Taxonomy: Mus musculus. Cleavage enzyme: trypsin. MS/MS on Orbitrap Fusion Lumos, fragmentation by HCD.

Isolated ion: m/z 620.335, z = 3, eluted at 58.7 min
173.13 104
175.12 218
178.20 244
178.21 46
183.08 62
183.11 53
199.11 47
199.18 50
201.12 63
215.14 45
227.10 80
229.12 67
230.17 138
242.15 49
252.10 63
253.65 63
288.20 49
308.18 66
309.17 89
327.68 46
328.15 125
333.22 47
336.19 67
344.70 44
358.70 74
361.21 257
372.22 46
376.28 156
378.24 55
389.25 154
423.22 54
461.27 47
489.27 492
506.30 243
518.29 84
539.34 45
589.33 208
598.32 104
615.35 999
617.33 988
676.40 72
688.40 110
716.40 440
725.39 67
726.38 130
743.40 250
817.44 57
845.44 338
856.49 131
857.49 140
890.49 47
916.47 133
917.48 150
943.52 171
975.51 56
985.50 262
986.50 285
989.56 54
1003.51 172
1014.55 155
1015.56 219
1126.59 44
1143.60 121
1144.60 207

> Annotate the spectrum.
175.12 is y1 +R, 288.20 is y2 +L, 389.25 is y3 +T, 518.29 is y4 +E, 615.35 is y5 +P, 308.18 is y5 2+, 743.40 is y6 +Q, 856.49 is y7 +L, 943.52 is y8 +S, 1014.55 is y9 +A, 1143.60 is y10 +E, 361.21 is b1 +(tmt)-M, 489.27 is b2 +Q, 617.33 is b3 +Q, 716.40 is b4 +V, 845.44 is b5 +E, 916.47 is b6 +A, 1003.51 is b7 +S, 372.22 is y3-NH3, 598.32 is y5-NH3, 725.39 is y6-H2O, 726.38 is y6-NH3, 985.50 is b7-H2O, 333.22 is a1, 461.27 is a2, 589.33 is a3, 688.40 is a4, 817.44 is a5, 975.51 is a7, 173.13 is SL-CO internal, 183.11 is SL-H2O internal, 199.11 is PE-CO internal, 201.12 is SL internal, 215.14 is TL internal, 227.10 is PE internal, 229.12 is VE internal, 242.15 is LQ internal, 328.15 is PET internal, 230.17 is tag ion, 857.49 is y7 13C, 917.48 is b6 13C, 986.50 is b7-H2O 13C

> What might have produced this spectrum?
(tmt)-MQQVEASLQPETLR
Estimated probability: 99%

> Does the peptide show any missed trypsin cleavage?
It has none.

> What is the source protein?
Serine protease inhibitor A3C (Serpina3c, P29621), residues 282 to 295; the same sequence is also encoded elsewhere (other genes: 6).